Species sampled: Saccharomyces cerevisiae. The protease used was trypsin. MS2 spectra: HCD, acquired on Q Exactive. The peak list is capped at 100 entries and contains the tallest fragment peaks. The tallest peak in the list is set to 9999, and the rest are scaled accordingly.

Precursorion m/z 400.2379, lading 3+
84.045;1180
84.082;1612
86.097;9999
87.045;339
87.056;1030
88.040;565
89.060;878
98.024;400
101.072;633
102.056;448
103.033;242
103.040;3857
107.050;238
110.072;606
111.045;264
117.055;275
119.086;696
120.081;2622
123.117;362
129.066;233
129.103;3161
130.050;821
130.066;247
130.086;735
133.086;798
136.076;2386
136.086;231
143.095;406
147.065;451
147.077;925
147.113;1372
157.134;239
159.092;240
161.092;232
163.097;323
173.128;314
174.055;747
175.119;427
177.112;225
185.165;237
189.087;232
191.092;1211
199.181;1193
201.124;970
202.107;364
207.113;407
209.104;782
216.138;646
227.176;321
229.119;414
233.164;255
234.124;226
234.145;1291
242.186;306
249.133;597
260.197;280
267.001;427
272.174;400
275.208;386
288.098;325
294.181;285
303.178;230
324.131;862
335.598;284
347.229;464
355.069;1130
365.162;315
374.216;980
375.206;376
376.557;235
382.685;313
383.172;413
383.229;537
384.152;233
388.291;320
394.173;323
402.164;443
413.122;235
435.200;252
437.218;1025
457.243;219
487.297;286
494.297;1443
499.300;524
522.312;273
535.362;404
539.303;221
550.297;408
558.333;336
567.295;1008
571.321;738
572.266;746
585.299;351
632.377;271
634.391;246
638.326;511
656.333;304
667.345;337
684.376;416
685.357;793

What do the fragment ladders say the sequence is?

Precursor (3+) at m/z 400.2379: neutral mass 1197.692 Da.

For the y series, read from the C-terminus and start from water plus a proton (19.018):
y1 147.113: +128.095 = K
y2 275.208: +128.095 = K
y3 388.291: +113.083 = L/I
y4 535.362: +147.071 = F
Step from the final y ion to the whole peptide (MH+): 663.34 = a stretch of undetermined residues

b-ion ladder, read starting at the N-terminus, from a single proton (1.007):
b2 209.104: +208.097 = a gap, perhaps A + H
b3 324.131: +115.027 = D
b4 437.218: +113.087 = L/I
b5 550.297: +113.079 = L/I

The complement of y 535.362 lies 114.05 from b 550.297: N

Reading, N- to C-terminus: [gap 208.097]DLLNFLKK (unresolved stretches are given as masses). L stands for leucine or isoleucine, which have the same mass.

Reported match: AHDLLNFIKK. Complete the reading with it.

- AH: calculated 208.096, observed 208.097
Peptide mass: 1197.687 Da (calculated).

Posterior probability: 0.99
Ion assignments: y(1) +K 147.113, y(2) +K 275.208, y(3) +I 388.291, y(4) +F 535.362, y(9)+++ 376.557, b(2) +AH 209.104, b(3) +D 324.131, b(4) +L 437.218, b(5) +L 550.297, y(1)-H2O 129.103, y(1)-NH3 130.086, y(5)-NH3 632.377, y(8)-NH3++ 487.297, b(2)-H2O 191.092, internal-LNF 375.206, immonium K-NH3 84.082, immonium L/I 86.097, immonium N 87.056, immonium D 88.040, immonium H 110.072, immonium F 120.081